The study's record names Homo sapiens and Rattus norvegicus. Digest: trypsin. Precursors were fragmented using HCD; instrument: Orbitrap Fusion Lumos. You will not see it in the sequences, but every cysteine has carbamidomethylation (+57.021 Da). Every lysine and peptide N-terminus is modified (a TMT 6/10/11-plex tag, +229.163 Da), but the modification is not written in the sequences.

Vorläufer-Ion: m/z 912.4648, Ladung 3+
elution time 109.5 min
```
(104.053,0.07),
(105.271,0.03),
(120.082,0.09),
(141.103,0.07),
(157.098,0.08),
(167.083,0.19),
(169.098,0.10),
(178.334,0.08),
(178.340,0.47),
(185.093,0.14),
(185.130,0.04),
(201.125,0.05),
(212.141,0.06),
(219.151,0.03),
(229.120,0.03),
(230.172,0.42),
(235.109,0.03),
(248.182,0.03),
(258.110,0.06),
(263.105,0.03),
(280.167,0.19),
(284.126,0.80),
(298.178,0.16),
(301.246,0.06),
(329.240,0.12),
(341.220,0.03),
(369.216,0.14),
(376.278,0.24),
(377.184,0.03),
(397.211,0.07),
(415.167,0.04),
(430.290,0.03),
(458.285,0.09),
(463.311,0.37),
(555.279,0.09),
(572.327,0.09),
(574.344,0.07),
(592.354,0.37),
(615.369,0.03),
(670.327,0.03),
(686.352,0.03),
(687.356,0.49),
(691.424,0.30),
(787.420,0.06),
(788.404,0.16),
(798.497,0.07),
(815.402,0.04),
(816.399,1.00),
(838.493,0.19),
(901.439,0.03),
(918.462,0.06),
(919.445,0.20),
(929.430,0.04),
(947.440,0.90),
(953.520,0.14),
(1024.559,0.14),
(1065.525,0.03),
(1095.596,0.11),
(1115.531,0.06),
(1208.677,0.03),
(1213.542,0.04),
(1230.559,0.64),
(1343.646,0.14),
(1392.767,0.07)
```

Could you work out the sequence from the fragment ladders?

The uncharged mass of the precursor at m/z 912.4648 (3+) is 2734.373 Da.

The y ions, taken from the C-terminus, build up from water plus a proton (19.018):
y1 376.278: +357.260 = K(+229.16)
y2 463.311: +87.033 = S
y3 592.354: +129.043 = E
y4 691.424: +99.070 = V
y5 838.493: +147.069 = F
y6 953.520: +115.027 = D
y7 1024.559: +71.039 = A
y8 1095.596: +71.037 = A
y9 1208.677: +113.081 = L/I
y11 1392.767: +184.090 = perhaps P + S (order unknown)
From: last y ion; to: whole peptide (MH+); difference: 1342.61 = an unresolved gap

We read the b series from the N-terminus, starting from a proton (1.007):
b1 329.240: +328.233 = V with the terminal +229.16
b2 458.285: +129.045 = E
b3 572.327: +114.042 = N
b4 687.356: +115.029 = D
b5 816.399: +129.043 = E
b6 947.440: +131.041 = M
b8 1115.531: +168.091 = perhaps A + P (order unknown)
b9 1230.559: +115.028 = D
b10 1343.646: +113.087 = L/I

So far the sequence reads VENDEM{168.091}DL{184.090}LAADFVESK, with masses in place of the unread parts. I and L are not distinguished.

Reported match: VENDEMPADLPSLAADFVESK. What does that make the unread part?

The gap of 168.091 is PA, calculated 168.090.
The gap of 184.090 is PS, calculated 184.085.
Calculated mass 2734.378 Da; observed 2734.373 Da.

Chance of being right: 0.99
Annotation: 104.053 (M immonium) | 120.082 (F immonium) | 141.103 (int. PA-CO) | 157.098 (int. PS-CO) | 167.083 (int. PS-H2O) | 169.098 (int. PA) | 185.093 (int. PS) | 185.130 (int. LA) | 201.125 (int. SL) | 229.120 (int. DL) | 230.172 (intact tag) | 235.109 (int. DF-CO) | 258.110 (int. AAD) | 263.105 (int. DF) | 280.167 (int. LPS-H2O) | 284.126 (int. PAD) | 298.178 (int. LPS) | 301.246 (a1) | 329.240 (b1) | 369.216 (int. PSLA) | 376.278 (y1) | 397.211 (int. PADL) | 415.167 (int. MPAD) | 430.290 (a2) | 458.285 (b2) | 463.311 (y2) | 555.279 (int. PSLAAD) | 572.327 (b3) | 574.344 (y3-H2O) | 592.354 (y3) | 670.327 (b4-NH3) | 687.356 (b4) | 691.424 (y4) | 788.404 (a5) | 816.399 (b5) | 838.493 (y5) | 919.445 (a6) | 929.430 (b6-H2O) | 947.440 (b6) | 953.520 (y6) | 1024.559 (y7) | 1095.596 (y8) | 1115.531 (b8) | 1208.677 (y9) | 1213.542 (b9-NH3) | 1230.559 (b9) | 1343.646 (b10) | 1392.767 (y11)